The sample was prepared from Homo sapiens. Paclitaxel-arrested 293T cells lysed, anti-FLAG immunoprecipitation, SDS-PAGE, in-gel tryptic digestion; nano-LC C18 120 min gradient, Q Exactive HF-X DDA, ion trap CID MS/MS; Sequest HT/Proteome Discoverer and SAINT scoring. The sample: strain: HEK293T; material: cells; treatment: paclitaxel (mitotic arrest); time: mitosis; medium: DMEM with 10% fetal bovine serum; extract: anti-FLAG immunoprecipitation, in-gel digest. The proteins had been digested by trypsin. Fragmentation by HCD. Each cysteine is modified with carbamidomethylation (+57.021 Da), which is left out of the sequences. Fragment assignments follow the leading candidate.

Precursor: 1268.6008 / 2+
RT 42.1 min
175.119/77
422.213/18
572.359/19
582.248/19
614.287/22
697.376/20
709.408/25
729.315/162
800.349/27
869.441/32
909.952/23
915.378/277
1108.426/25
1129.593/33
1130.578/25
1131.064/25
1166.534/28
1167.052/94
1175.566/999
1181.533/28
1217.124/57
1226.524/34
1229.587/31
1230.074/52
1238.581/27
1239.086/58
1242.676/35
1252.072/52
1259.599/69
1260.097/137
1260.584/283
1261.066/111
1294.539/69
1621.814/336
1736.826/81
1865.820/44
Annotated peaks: 175.119: y1 | 709.408: y6 | 869.441: y7 | 1129.593: y9 | 1242.676: y10 | 1621.814: y13 | 1736.826: y14 | 1175.566: y19^2 | 800.349: b7 | 915.378: b8 | 1181.533: b20^2 | 1167.052: y19-NH3^2 | 1259.599: prec-H2O^2 | 422.213: int HANV | 1260.097: prec-H2O^2+i
Hits:
* ADARQEEDSYEIFICHANVIR, highly likely
Error: +2.3 ppm
Organism: Homo sapiens